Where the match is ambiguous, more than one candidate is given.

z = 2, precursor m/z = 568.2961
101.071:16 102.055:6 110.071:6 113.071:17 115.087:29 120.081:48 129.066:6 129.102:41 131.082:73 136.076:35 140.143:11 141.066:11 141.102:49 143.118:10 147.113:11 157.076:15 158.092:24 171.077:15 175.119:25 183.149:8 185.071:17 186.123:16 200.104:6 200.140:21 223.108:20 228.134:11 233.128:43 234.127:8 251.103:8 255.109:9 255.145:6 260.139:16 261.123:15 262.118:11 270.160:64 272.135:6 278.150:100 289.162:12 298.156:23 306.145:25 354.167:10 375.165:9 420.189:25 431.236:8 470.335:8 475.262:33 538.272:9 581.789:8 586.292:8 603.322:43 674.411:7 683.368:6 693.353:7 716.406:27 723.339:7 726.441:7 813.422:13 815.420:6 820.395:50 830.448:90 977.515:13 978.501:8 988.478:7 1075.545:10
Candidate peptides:
#1 (cam)-TFNIQSVNR: 75%
#2 something else: 25%
Assigned peaks: 175.12 = y1 | 289.16 = y2 | 475.26 = y4 | 603.32 = y5 | 716.41 = y6 | 830.45 = y7 | 977.52 = y8 | 306.15 = b2 | 420.19 = b3 | 158.09 = y1-NH3 | 272.14 = y2-NH3 | 586.29 = y5-NH3 | 813.42 = y7-NH3 | 131.08 = a1 | 278.15 = a2 | 200.14 = NI-CO internal | 228.13 = NI internal | 262.12 = FN internal | 101.07 = Q immonium | 120.08 = F immonium

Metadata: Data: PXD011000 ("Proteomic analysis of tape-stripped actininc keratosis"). This sample is of Homo sapiens origin. Conditions of this sample: material: skin stratum corneum (tape strip); clinical group: actinic keratosis lesion. Protease used: trypsin. Instrument and fragmentation method: Q Exactive, HCD.